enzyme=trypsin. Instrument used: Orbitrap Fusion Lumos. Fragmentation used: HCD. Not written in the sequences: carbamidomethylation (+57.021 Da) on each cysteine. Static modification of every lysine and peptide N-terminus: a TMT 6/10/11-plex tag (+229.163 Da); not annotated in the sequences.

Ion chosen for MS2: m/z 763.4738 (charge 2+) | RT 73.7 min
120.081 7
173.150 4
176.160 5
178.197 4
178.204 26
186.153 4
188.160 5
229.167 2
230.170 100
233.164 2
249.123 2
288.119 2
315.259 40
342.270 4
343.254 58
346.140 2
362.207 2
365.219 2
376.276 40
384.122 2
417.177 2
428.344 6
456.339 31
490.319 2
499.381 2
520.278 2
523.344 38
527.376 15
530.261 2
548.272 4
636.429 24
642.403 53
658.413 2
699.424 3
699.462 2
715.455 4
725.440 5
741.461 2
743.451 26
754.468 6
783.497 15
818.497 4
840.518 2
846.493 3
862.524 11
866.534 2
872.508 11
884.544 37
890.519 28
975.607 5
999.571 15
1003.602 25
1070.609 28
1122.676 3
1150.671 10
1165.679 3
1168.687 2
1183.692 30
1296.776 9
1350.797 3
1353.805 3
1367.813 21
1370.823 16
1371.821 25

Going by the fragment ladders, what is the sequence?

With a charge of 2+, the precursor at m/z 763.4738 amounts to 1524.933 Da as a neutral molecule.

y ions read from the C-terminal end; the starting point is water plus a proton (19.018):
y1 376.276: +357.258 = K(+229.16)
y2 523.344: +147.068 = F
y3 636.429: +113.085 = L/I
y4 783.497: +147.068 = F
y5 884.544: +101.047 = T
y6 999.571: +115.027 = D
y7 1070.609: +71.038 = A
y8 1183.692: +113.083 = L/I
What is left from the last y ion to MH+: 342.25 = L/I with the terminal +229.16

With a proton (1.007) as the starting point, the b ladder from the N-terminus reads:
b1 343.254: +342.247 = L/I with the terminal +229.16
b2 456.339: +113.085 = L/I
b3 527.376: +71.037 = A
b4 642.403: +115.027 = D
b5 743.451: +101.048 = T
b6 890.519: +147.068 = F
b7 1003.602: +113.083 = L/I
b8 1150.671: +147.069 = F
End of the b ladder to MH+ - H2O: 357.26 = K(+229.16)

Peptide matched to the spectrum: IIADTFLFK, computed mass 1524.932 Da. The steps do not tell L from I, so the letters chosen there are not shown by the ladders.

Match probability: 99%
Labelled peaks:
mz,ion
120.08,immonium F
230.17,tag ion
249.12,internal-TF
288.12,internal-ADT
315.26,a1
343.25,b1
362.21,internal-TFL
376.28,y1
428.34,a2
456.34,b2
499.38,a3
523.34,y2
527.38,b3
636.43,y3
642.40,b4
715.46,a5
725.44,b5-H2O
743.45,b5
754.47,parent-H2O 2+
783.50,y4
862.52,a6
866.53,y5-H2O
872.51,b6-H2O
884.54,y5
890.52,b6
975.61,a7
999.57,y6
1003.60,b7
1070.61,y7
1122.68,a8
1150.67,b8
1165.68,y8-H2O
1183.69,y8